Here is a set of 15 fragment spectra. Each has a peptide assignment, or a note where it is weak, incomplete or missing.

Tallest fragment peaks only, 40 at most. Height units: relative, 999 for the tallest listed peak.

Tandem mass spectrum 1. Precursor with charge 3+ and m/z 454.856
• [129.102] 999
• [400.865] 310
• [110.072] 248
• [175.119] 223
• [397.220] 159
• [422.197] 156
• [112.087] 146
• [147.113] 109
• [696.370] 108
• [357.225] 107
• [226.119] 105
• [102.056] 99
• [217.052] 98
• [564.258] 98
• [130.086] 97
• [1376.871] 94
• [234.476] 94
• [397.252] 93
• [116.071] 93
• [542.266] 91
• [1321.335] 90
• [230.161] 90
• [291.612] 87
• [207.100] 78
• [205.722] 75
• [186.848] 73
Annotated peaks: no assignments
Candidates, best first: unidentified

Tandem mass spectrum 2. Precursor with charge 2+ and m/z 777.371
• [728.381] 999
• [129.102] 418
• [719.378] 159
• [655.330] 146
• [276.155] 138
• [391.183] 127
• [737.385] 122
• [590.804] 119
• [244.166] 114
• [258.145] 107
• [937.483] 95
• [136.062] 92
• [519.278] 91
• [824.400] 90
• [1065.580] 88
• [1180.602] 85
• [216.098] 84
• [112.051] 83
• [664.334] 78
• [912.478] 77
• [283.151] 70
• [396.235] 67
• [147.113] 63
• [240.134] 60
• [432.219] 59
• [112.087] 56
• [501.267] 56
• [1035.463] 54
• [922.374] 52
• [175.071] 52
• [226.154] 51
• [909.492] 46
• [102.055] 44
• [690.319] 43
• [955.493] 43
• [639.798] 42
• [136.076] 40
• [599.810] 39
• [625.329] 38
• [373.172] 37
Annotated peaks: no assignments
Candidates, best first: unidentified

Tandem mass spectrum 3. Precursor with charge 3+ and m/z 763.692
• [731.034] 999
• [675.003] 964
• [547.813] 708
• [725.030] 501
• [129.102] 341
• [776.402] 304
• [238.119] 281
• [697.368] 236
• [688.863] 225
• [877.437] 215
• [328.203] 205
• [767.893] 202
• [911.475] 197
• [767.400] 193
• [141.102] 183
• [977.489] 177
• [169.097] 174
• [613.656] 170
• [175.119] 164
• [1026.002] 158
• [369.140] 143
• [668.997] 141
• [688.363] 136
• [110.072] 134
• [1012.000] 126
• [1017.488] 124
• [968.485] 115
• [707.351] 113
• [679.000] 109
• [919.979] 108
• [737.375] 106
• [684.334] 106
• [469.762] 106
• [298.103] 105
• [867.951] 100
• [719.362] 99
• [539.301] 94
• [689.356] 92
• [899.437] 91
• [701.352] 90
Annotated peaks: no assignments
Candidates, best first: unknown

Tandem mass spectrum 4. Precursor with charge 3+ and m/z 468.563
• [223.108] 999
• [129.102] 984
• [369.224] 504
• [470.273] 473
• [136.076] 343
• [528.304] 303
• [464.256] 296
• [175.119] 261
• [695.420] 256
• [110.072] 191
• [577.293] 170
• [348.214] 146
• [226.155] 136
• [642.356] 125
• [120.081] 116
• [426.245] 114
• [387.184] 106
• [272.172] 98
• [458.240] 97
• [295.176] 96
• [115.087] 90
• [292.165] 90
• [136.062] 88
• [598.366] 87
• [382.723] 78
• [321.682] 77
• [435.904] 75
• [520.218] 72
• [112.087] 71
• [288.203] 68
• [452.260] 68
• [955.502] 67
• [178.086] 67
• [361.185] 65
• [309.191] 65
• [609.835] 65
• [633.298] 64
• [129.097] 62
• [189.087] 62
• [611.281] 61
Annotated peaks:
223.108	a(2)
369.224	y(3)
470.273	y(4)
136.076	Y immonium
528.304	y(9)-H3PO4++
464.256	y(8)-H3PO4++
175.119	y(1)
695.420	y(6)
577.293	y(9)++
348.214	y(6)++
226.155	int. PK
272.172	y(2)
292.165	int. YK
598.366	y(5)
382.723	y(7)-H3PO4++
435.904	precursor-H3PO4+++
112.087	R-NH3 immonium
452.260	y(4)-H2O
361.185	b(3)-H2O
609.835	y(10)-H3PO4++
611.281	b(5)-H3PO4
Candidates, best first:
1. SYKYS[+79.9663]PKTPPR: 99%
Modifications: phosphorylation on S5 | Molecular formula: C61H95N16O20P | Share of listed intensity explained: 64%

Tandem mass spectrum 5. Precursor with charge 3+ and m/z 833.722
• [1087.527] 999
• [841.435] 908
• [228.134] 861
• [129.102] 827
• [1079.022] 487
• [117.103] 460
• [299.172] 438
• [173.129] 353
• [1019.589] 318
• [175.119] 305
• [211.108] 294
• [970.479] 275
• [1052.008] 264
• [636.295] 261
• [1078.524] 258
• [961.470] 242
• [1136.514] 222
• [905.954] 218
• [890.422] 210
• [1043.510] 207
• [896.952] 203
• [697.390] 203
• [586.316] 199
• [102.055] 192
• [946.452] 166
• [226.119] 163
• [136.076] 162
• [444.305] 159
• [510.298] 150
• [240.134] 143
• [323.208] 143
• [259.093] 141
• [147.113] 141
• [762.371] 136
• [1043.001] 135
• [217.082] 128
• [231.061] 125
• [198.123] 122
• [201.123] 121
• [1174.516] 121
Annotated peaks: no assignments
Candidates, best first: not identified

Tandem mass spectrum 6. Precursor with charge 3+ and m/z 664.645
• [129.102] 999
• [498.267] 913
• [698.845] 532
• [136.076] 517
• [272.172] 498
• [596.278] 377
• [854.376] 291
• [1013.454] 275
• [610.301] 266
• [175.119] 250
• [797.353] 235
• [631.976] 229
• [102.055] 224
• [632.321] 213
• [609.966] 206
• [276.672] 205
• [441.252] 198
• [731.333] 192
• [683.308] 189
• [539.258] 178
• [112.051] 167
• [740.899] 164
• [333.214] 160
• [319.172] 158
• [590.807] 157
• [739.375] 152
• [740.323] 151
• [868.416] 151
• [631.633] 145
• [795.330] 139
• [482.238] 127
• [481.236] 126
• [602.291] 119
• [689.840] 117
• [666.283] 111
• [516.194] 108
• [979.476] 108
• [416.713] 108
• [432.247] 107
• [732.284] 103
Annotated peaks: no assignments
Candidates, best first: not identified

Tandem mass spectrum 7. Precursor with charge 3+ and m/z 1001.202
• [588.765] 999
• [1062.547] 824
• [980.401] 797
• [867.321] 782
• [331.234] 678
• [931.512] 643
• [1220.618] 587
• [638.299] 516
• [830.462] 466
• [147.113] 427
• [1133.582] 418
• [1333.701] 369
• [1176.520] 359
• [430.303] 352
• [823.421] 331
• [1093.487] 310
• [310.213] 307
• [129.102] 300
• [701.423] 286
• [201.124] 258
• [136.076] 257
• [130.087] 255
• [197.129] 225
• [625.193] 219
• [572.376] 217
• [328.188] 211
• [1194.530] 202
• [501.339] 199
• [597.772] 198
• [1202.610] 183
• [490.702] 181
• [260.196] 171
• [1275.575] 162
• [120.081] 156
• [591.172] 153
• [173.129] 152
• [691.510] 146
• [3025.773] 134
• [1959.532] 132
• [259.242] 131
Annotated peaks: no assignments
Candidates, best first: unidentified

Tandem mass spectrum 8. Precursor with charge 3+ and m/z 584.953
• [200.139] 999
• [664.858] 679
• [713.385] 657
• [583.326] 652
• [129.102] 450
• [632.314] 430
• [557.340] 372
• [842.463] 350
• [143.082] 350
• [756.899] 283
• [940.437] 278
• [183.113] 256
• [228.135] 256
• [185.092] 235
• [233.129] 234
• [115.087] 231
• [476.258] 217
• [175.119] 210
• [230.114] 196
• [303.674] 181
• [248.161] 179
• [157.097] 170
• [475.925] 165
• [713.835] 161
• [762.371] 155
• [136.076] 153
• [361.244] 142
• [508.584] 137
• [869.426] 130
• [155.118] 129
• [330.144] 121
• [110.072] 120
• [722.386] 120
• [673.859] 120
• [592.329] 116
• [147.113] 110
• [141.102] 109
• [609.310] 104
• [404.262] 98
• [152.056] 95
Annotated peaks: no assignments
Candidates, best first: unidentified

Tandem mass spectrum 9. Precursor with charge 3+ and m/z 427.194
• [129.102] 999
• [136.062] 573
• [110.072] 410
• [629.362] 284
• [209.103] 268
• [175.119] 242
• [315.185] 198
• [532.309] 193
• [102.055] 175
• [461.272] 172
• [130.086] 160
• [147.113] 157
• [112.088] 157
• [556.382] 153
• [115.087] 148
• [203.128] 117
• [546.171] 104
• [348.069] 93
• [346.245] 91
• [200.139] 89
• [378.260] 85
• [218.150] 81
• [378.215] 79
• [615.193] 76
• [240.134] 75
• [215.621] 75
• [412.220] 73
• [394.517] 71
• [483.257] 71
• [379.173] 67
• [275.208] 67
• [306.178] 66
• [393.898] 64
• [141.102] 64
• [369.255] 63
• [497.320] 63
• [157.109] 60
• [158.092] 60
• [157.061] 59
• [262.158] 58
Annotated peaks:
129.102	y(1)-H2O
110.072	H immonium
629.362	y(6)
209.103	b(2)
315.185	y(6)++
532.309	y(5)
461.272	y(4)
130.086	y(1)-NH3
147.113	y(1)
546.171	b(5)-H2O
346.245	y(3)
200.139	y(2)-H2O
218.150	y(2)
412.220	int. PADK
483.257	int. PADKA
379.173	b(4)-H3PO4
306.178	y(6)-H2O++
Candidates, best first:
1. HAS[+79.9663]TSSPADKAK: 45%
2. HASTSS[+79.9663]PADKAK: 25%
3. HAST[+79.9663]SSPADKAK: 15%
4. HASTS[+79.9663]SPADKAK: 10%
Protein: E3 ubiquitin-protein ligase UBR4 (UBR4, Q5T4S7) | Residues: 1758-1769

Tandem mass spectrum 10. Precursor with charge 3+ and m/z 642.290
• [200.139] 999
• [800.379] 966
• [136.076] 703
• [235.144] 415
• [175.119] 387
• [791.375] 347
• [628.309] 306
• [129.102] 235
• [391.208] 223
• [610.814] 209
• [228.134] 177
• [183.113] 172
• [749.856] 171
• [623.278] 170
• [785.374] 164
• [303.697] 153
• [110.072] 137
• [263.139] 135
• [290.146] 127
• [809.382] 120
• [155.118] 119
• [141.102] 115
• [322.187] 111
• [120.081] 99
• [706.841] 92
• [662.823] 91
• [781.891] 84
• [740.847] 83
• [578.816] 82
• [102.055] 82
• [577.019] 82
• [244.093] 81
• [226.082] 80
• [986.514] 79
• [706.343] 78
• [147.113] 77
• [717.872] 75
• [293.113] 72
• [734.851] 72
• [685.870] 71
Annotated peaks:
200.139	a(2)
800.379	y(14)-H3PO4++
175.119	y(1)
628.309	y(10)++
228.134	b(2)
749.856	y(13)-H3PO4++
623.278	y(5)
110.072	H immonium
290.146	y(2)
120.081	F immonium
706.841	y(12)-H3PO4++ iso1
662.823	y(11)-H3PO4++
102.055	E immonium
706.343	y(12)-H3PO4++
Candidates, best first:
1. NITSSS[+79.9663]PERHIFGEDR: 95%
Modifications: phosphorylation on S6 | Molecular formula: C77H122N25O31P | Share of listed intensity explained: 48% | Protein: Centriole and centriolar satellite protein OFD1 (OFD1, O75665) | Residues: 681-696

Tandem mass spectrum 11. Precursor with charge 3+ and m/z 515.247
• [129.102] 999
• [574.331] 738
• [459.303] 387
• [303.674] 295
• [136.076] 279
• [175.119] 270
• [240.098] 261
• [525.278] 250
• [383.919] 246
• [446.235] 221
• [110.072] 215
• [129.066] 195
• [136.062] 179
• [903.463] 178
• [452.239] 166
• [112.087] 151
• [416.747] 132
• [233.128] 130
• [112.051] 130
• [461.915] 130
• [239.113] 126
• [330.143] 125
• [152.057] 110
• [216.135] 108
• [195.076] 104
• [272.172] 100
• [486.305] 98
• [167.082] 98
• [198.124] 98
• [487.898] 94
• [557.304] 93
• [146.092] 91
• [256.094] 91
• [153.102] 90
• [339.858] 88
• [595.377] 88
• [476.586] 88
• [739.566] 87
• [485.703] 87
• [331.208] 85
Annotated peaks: no assignments
Candidates, best first: not identified

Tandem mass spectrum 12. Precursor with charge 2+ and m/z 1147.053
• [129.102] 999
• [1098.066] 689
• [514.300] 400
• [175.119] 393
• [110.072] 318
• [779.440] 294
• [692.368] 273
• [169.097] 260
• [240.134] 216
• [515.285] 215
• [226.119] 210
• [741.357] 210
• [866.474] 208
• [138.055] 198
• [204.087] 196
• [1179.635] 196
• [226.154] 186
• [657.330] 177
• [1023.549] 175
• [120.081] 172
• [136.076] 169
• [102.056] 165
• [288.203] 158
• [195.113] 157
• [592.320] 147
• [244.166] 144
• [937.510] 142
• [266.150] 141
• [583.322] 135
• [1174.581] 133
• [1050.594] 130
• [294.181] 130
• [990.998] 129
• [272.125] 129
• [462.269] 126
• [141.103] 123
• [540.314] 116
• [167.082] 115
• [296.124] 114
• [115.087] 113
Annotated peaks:
1098.066	precursor-H3PO4++
514.300	y(4)
175.119	y(1)
779.440	y(7)-H3PO4
866.474	y(8)-H3PO4
1179.635	y(11)-H3PO4
102.056	E immonium
288.203	y(2)
937.510	y(9)-H3PO4
583.322	y(5)-H3PO4
1050.594	y(10)-H3PO4
990.998	y(18)-H3PO4++
Candidates, best first:
1. TLSDVEDQKELASPVS[+79.9663]PELR: 98%
Modifications: phosphorylation on S16 | Molecular formula: C94H158N25O39P | Share of listed intensity explained: 35% | Protein: E3 ubiquitin-protein ligase UBR4 (UBR4, Q5T4S7) | Residues: 166-185

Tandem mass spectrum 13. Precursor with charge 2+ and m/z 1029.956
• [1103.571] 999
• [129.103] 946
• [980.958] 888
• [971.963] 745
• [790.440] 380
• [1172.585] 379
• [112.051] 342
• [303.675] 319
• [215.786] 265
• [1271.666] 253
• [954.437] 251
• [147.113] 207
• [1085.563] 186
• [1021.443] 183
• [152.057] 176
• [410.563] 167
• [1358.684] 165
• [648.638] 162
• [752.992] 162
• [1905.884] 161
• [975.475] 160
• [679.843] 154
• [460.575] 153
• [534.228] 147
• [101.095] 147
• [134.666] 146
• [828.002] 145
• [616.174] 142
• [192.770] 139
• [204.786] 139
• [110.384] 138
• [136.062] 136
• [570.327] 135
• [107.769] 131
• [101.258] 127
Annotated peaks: no assignments
Candidates, best first: none found

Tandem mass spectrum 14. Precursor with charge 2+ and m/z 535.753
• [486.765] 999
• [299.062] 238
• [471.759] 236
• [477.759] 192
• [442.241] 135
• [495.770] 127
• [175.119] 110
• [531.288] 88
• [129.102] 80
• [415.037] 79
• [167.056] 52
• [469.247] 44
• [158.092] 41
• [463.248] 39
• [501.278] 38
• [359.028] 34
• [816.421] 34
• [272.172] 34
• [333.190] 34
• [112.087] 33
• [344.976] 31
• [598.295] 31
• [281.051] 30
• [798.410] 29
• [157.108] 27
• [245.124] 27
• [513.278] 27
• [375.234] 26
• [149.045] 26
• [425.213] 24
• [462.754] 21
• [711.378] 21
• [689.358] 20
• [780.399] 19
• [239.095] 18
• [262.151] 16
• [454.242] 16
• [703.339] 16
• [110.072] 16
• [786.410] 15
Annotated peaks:
486.765	precursor-H3PO4++
442.241	b(4)
175.119	y(1)
531.288	y(5)-H3PO4
158.092	y(1)-NH3
816.421	y(8)-H3PO4
112.087	R-NH3 immonium
598.295	b(6)-H3PO4
798.410	b(8)-H3PO4
157.108	y(1)-H2O
245.124	y(2)-NH3
375.234	y(3)
425.213	b(4)-NH3
711.378	b(7)-H3PO4
262.151	y(2)
703.339	y(7)-H3PO4
Candidates, best first:
1. RLGDS[+79.9663]SLSR: 60%
2. RLGDSS[+79.9663]LSR: 40%
Protein: Eukaryotic translation initiation factor 3 subunit A (EIF3A, Q14152) | Residues: 877-885

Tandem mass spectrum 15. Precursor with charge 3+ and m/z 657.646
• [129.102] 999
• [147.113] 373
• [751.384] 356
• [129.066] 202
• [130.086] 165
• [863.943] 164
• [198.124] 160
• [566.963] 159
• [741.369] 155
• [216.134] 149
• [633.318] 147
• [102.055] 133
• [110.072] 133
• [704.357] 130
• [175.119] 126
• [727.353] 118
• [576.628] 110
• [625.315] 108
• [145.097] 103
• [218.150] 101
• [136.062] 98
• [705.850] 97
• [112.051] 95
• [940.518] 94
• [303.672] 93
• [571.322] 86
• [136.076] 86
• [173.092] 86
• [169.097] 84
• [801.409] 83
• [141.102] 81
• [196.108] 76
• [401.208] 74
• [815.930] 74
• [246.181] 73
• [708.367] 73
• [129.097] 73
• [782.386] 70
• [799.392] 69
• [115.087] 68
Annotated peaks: no assignments
Candidates, best first: no reliable match

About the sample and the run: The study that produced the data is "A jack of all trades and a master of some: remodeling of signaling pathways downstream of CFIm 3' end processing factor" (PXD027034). The analysed material came from Homo sapiens. The mass spectrometer used for acquisition was Q Exactive HF.